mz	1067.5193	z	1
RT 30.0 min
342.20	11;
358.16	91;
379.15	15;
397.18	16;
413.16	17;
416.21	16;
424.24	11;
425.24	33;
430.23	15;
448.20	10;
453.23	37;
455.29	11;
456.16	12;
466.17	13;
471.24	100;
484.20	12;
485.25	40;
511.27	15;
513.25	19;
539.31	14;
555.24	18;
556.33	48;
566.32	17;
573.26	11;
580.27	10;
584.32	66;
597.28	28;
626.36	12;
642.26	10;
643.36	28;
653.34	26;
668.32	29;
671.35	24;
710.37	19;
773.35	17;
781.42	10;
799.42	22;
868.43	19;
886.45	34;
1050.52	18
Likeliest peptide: EEVLLSQSY
Assignment confidence: 99%
Other possibilities: none
Modifications: none
Formula: C47H74N10O18
Theoretical neutral mass: 1066.5183 Da
Explained intensity: 69%
Backbone bonds with an ion: 6 of 8
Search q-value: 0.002
Source protein: Protein strawberry notch homolog 1 (SBNO1, A3KN83)
Residues: 546-554
Organism: Homo sapiens
Neutral mass: 1066.512 Da
Peak labels:
- 342.20: internal EVL
- 358.16: b3
- 397.18: y3
- 416.21: internal LSQS
- 453.23: b4-H2O
- 455.29: internal EVLL
- 466.17: y4-H2O
- 471.24: b4
- 484.20: y4
- 556.33: a5
- 566.32: b5-H2O
- 580.27: y5-NH3
- 584.32: b5
- 597.28: y5
- 643.36: a6
- 653.34: b6-H2O
- 671.35: b6
- 710.37: y6
- 781.42: b7-H2O
- 799.42: b7
- 868.43: b8-H2O
- 886.45: b8
- 1050.52: prec-NH3

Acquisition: The sample under study is from Homo sapiens. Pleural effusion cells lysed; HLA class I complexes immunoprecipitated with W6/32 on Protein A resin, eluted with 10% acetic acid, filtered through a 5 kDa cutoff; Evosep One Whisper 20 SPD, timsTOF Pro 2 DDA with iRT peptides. The sample: material: pleural effusion cells; clinical group: epithelioid malignant pleural mesothelioma; extract: HLA class I peptides (W6/32 immunoprecipitation). The samples were not digested with a protease. Spectra were acquired on Bruker Daltonics timsTOF series.